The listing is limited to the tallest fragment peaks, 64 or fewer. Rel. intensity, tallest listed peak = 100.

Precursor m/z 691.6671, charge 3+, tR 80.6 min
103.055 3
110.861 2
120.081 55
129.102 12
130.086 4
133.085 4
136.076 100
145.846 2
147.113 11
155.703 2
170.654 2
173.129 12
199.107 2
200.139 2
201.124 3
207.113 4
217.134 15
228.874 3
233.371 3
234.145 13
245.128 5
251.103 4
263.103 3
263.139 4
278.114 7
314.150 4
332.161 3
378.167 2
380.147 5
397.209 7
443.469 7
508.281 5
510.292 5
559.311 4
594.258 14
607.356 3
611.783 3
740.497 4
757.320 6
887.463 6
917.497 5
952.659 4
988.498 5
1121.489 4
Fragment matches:
m/z 147.113: y1+ +K
m/z 234.145: y2+ +S
m/z 397.209: y3+ +Y
m/z 199.107: y3++
m/z 510.292: y4+ +L
m/z 988.498: y8+
m/z 278.114: b3+ +GGY
m/z 129.102: y1-H2O+
m/z 130.086: y1-NH3+
m/z 217.134: PF-CO internal
m/z 245.128: PF internal
m/z 251.103: YS internal
m/z 263.103: FD internal
m/z 263.139: YV internal
m/z 314.150: PFS-H2O internal
m/z 332.161: PFS internal
m/z 378.167: DYV internal
m/z 380.147: TDY internal
m/z 594.258: PFSFD internal
m/z 120.081: imm(F)
m/z 136.076: imm(Y)
Peptide candidates:
- GGYTPFSFDITDYVLYSK - fairly confident, 90%
Modifications: none; Formula: C99H137N19O30; Calculated monoisotopic mass: 2071.9779 Da; Error: +0.8 ppm; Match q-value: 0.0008; Neutral mass: 2071.979 Da

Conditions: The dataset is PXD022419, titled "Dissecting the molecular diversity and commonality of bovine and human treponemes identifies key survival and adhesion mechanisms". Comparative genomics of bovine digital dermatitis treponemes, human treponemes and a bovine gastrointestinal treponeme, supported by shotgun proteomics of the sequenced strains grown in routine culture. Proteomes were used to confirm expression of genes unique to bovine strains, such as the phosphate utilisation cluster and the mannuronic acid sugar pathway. Experimental condition: material: cell pellet. Proteolysis: trypsin. Measured on Q Exactive.